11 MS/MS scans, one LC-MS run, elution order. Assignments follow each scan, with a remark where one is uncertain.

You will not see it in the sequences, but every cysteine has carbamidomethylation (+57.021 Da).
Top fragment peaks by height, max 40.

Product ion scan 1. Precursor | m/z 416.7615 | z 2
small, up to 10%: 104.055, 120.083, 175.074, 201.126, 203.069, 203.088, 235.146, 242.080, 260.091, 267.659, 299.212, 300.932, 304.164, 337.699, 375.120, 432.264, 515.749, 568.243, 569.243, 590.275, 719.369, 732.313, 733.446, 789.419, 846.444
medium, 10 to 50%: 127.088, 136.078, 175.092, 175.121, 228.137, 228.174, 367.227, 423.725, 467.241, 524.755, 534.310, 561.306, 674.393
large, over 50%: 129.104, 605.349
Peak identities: 175.121 (y1 +R), 534.310 (y4 +PYV), 267.659 (y4++), 605.349 (y5 +A), 733.446 (y6 +K), 367.227 (y6++), 228.174 (b2 +VK), 299.212 (b3 +A), 136.078 (immonium Y)
Call: VKAPYVR 98%
Error: +14.1 ppm
Share of listed intensity explained: 34%
Likely also present: AMDSGDIEKER, charge 3, m/z 417.53; its peaks: 203.088 (b2), 304.164 (y2), 432.264 (y3), 561.306 (y4), 674.393 (y5), 789.419 (y6), 846.444 (y7)

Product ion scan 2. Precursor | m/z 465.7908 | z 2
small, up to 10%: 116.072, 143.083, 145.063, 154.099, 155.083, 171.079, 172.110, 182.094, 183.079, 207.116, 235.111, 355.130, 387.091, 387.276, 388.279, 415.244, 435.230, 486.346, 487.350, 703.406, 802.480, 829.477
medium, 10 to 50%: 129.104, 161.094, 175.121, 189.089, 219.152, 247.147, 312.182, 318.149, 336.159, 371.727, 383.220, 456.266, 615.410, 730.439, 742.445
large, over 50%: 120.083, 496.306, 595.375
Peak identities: 703.406 (y6), 802.480 (y7 +V)
Call: KVTLDLNK 90%
Error: +13.4 ppm
Share of listed intensity explained: 2%
Organism: Carnobacterium maltaromaticum

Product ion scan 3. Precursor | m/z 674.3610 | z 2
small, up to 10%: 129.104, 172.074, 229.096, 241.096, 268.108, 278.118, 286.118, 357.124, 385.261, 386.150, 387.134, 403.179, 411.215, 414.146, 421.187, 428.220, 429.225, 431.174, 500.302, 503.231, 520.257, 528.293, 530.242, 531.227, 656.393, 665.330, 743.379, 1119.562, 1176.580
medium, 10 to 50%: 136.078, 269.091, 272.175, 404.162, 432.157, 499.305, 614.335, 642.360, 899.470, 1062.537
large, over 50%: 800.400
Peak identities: no ion series assigned
Call: KGLDGENVLGM[+15.9949]AK 60%

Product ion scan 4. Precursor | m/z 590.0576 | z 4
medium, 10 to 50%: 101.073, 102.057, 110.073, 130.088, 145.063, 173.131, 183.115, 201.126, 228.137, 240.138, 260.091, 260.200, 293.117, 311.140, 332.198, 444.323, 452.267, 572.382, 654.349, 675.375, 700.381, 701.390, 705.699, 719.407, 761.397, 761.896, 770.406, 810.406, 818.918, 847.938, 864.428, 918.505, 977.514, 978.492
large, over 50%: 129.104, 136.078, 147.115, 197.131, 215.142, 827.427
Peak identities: 147.115 (y1 +K), 260.200 (y2 +I), 444.323 (y4 +AL), 572.382 (y5 +Q), 847.938 (y16++), 705.699 (y19+++ +YEK), 129.104 (y1-H2O), 130.088 (y1-NH3), 102.057 (a1), 215.142 (a2), 101.073 (immonium Q), 110.073 (immonium H), 136.078 (immonium Y)
Call: ELYEKLENQGHGNDGTQALIK 90%
Error: +15.0 ppm
Share of listed intensity explained: 44%
Organism: Carnobacterium maltaromaticum

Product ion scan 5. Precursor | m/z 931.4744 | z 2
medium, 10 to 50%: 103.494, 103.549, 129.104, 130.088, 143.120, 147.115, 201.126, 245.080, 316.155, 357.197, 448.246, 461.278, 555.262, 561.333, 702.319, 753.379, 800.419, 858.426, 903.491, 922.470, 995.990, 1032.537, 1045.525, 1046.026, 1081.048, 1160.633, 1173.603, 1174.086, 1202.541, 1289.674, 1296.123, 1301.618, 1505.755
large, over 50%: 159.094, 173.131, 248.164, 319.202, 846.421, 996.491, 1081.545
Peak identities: 147.115 (y1 +K), 248.164 (y2 +T), 319.202 (y3 +A), 448.246 (y4 +E), 561.333 (y5 +I), 903.491 (y8 +NEV), 1032.537 (y9 +E), 1160.633 (y10 +K), 1289.674 (y11 +E), 1505.755 (y13 +SE), 753.379 (y13++), 846.421 (y14++ +W), 357.197 (b3 +GIW), 702.319 (b6 +SEE), 1202.541 (b10), 1301.618 (b11 +V), 858.426 (b15++), 129.104 (y1-H2O), 130.088 (y1-NH3), 555.262 (b5-H2O), 143.120 (a2), 922.470 (p-H2O++), 159.094 (immonium W)
Call: GIWSEEKENEVIEATK 99%
Error: +12.7 ppm
Share of listed intensity explained: 52%
Organism: Carnobacterium maltaromaticum

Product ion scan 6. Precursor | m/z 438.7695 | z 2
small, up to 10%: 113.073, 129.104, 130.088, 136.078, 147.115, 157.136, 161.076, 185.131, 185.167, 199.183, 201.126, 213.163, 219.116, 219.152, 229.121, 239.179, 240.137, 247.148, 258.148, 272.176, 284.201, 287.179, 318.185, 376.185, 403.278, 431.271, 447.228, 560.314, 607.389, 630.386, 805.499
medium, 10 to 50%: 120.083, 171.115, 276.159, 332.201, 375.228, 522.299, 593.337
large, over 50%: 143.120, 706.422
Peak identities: 147.115 (y1 +K), 276.159 (y2 +E), 375.228 (y3 +V), 522.299 (y4 +F), 593.337 (y5 +A), 706.422 (y6 +L), 805.499 (y7 +V), 171.115 (b2 +AV), 284.201 (b3 +L), 129.104 (y1-H2O), 130.088 (y1-NH3), 258.148 (y2-H2O), 143.120 (a2), 157.136 (LA-CO internal), 185.131 (LA internal), 185.167 (VL-CO internal), 201.126 (VE-CO internal), 213.163 (VL internal), 219.116 (AF internal), 219.152 (FV-CO internal), 229.121 (VE internal), 247.148 (FV internal), 318.185 (AFV internal), 332.201 (LAF internal), 431.271 (VLAF internal), 447.228 (AFVE internal), 120.083 (immonium F)
Call: AVLAFVEK 99%
Error: +14.6 ppm
Share of listed intensity explained: 91%
Organism: Carnobacterium maltaromaticum

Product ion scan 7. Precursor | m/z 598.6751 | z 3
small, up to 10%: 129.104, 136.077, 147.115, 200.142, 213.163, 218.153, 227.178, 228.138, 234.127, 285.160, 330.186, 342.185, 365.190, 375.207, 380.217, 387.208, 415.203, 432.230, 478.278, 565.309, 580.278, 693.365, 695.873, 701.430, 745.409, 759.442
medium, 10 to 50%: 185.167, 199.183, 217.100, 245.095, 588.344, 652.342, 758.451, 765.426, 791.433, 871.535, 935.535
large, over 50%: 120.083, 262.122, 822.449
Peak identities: 147.115 (y1 +K), 791.433 (y14++), 213.163 (b2 +VL), 129.104 (y1-H2O), 185.167 (a2), 136.077 (immonium Y)
Call: VLSTYGLDKEDISILK 60%

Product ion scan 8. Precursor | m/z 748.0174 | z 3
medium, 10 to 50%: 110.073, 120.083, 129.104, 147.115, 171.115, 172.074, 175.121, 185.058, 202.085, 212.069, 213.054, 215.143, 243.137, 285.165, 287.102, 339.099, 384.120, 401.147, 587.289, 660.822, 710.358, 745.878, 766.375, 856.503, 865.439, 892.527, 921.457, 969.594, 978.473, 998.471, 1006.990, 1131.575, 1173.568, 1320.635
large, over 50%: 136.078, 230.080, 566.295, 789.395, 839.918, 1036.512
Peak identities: 175.121 (y1 +R), 766.375 (y6), 865.439 (y7 +V), 1036.512 (y9 +GN), 1173.568 (y10 +H), 587.289 (y10++), 1320.635 (y11 +F), 660.822 (y11++), 710.358 (y12++ +V), 745.878 (y13++ +A), 789.395 (y14++ +S), 839.918 (y15++ +T), 921.457 (y16++ +Y), 978.473 (y17++ +N), 1006.990 (y18++ +G), 230.080 (b2 +DN), 287.102 (b3 +G), 401.147 (b4 +N), 998.471 (y18-NH3++), 212.069 (b2-H2O), 213.054 (b2-NH3), 384.120 (b4-NH3), 202.085 (a2), 171.115 (AV internal), 172.074 (NG internal), 110.073 (immonium H), 120.083 (immonium F), 136.078 (immonium Y)
Call: DNGNYTSAVFHGNVGSFWNR 99%
Error: +14.1 ppm
Share of listed intensity explained: 76%

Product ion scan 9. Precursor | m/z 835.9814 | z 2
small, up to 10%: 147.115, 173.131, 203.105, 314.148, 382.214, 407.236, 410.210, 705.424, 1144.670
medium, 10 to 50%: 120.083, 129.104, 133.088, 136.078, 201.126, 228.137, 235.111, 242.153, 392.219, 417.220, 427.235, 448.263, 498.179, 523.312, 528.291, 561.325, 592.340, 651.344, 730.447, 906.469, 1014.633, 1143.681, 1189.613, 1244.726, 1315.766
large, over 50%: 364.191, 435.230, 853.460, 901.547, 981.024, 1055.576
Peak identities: 147.115 (y1 +K), 392.219 (y4 +TGS), 592.340 (y6 +SI), 705.424 (y7 +L), 901.547 (y9 +PV), 1014.633 (y10 +L), 1143.681 (y11 +E), 1244.726 (y12 +T), 1315.766 (y13 +A), 242.153 (b3 +GAL), 427.235 (b5 +NA), 129.104 (y1-H2O), 410.210 (b5-NH3)
Call: GALNATELPVLSITGSK 99%
Error: +13.9 ppm
Share of listed intensity explained: 29%
Organism: Carnobacterium maltaromaticum

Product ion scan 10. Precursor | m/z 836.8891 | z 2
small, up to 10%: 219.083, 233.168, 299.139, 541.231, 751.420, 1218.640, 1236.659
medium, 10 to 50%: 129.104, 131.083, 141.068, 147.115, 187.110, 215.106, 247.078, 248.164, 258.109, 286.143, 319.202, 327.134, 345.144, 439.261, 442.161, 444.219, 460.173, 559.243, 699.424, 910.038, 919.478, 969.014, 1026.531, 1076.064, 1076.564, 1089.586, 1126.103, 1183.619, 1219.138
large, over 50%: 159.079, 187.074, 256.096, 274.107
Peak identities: 147.115 (y1 +K), 248.164 (y2 +T), 751.420 (y6), 247.078 (b2 +DM), 219.083 (a2)
Call: DMMEMFHQLYVTK 90%
Error: +10.6 ppm
Share of listed intensity explained: 7%
Organism: Carnobacterium maltaromaticum

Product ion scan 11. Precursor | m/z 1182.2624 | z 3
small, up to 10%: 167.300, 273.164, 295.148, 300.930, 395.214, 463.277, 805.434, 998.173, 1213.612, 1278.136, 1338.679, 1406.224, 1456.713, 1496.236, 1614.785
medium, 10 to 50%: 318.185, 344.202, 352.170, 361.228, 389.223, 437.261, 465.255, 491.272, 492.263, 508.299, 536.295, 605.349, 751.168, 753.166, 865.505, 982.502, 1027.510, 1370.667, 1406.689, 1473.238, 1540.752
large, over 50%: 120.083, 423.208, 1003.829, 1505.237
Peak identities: 492.263 (y4), 605.349 (y5 +L), 865.505 (y7 +FL), 1213.612 (y21++), 1278.136 (y22++ +E), 1370.667 (y24++ +GQ), 1456.713 (y26++ +TA), 1505.237 (y27++ +P), 1540.752 (y28++ +A), 318.185 (b3 +LGF), 465.255 (b4 +F), 536.295 (b5 +A), 805.434 (b8 +PTA), 1338.679 (y24-CH4SO++), 1473.238 (y27-CH4SO++), 1496.236 (y27-H2O++), 437.261 (a4), 508.299 (a5), 295.148 (FF internal), 352.170 (GFF internal), 423.208 (GFFA internal), 120.083 (immonium F)
Call: LGFFAPTAGQEASQLASHFAM[+15.9949]EKEDFLLPGYR 90%
Error: +14.7 ppm
Share of listed intensity explained: 69%
Organism: Carnobacterium maltaromaticum

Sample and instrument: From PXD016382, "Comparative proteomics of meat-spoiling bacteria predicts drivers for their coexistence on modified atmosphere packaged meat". Sample conditions: material: bacterial cells; medium: meat simulation medium; time: exponential growth phase. The proteins were cleaved with trypsin. Instrument: Q Exactive HF-X; fragmentation: HCD.